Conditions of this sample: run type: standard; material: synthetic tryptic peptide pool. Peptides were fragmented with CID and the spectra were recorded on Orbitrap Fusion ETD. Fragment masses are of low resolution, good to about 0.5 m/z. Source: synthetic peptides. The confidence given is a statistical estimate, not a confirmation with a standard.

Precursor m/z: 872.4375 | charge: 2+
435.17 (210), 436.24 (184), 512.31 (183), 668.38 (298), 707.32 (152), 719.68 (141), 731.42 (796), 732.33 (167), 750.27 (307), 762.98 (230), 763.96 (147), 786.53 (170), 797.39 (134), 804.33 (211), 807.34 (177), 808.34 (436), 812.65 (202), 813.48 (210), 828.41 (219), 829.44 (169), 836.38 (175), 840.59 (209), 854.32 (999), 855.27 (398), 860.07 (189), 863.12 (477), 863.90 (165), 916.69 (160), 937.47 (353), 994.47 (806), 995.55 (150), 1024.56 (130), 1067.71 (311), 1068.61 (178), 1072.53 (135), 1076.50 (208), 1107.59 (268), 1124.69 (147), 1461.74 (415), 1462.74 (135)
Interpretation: GPQPQELGPGDGVGGPPGK 90%
Formula: C75H118N22O26; Calculated monoisotopic mass: 1742.8588 Da; Intensity explained: 44%; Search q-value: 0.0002; Precursor neutral mass: 1742.860 Da; Stretches of unproven order: G1-Q3, P4-E6, P9-D11, G12-V13, G14-K19
What each peak is:
512.31  y6
668.38  y8
731.42  y16 2+
750.27  b7
786.53  y17-H2O 2+
807.34  b8
863.12  p-H2O 2+
937.47  y11
994.47  y12
995.55  y12 13C
1076.50  b11
1107.59  y13
1461.74  y16
1462.74  y16 13C